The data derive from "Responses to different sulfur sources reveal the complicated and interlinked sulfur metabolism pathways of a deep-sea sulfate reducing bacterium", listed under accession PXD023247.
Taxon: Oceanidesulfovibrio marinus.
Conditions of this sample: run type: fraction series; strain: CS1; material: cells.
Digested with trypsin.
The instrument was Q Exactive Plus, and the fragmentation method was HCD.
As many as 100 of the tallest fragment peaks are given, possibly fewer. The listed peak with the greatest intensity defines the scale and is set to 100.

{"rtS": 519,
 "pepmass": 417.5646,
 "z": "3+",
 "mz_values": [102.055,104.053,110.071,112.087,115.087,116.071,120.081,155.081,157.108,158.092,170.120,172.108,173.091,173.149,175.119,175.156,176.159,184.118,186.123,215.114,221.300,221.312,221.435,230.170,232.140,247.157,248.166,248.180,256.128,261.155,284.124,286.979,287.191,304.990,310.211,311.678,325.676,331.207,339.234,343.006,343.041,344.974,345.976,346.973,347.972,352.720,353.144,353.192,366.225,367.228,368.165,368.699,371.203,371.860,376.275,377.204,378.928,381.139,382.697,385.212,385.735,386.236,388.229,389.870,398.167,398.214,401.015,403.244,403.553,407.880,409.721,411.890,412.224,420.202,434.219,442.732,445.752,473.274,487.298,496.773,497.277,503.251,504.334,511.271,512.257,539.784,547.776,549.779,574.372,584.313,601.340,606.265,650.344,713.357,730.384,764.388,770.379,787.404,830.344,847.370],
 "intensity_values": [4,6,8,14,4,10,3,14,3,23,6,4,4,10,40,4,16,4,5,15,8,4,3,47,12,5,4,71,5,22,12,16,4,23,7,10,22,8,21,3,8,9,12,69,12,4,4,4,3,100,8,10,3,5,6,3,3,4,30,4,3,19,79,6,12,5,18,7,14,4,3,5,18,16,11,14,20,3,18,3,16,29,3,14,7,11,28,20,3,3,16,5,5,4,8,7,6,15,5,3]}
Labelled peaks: 102.055 Imm-E | 110.071 Imm-H | 112.087 Imm-R-NH3 | 157.108 y1-H2O | 158.092 y1-NH3 | 175.119 y1 | 184.118 b1++ | 215.114 y2-NH3 | 230.170 tag ion | 232.140 y2 | 261.155 b3++ | 284.124 int. PGE | 325.676 b4++ | 331.207 y3 | 339.234 a1 | 367.228 b1 | 371.203 y4-NH3 | 382.697 b5++ | 388.229 y4 | 398.167 int. PGEN | 411.890 prec-NH3+++ | 434.219 y9-NH3++ | 442.732 y9++ | 487.298 y5 | 584.313 y6-NH3 | 601.340 y6 | 650.344 b4 | 713.357 y7-NH3 | 730.384 y7 | 764.388 b5 | 770.379 y8-NH3 | 787.404 y8
Putative IDs:
* [+229.1629]-HPGENVGVGR: 99%
PTMs: a TMT 6/10/11-plex tag on the N-terminus | Error: -0.8 ppm | Bonds covered: 9 of 9 | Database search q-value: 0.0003 | Neutral mass: 1249.672 Da | Order taken from the database: none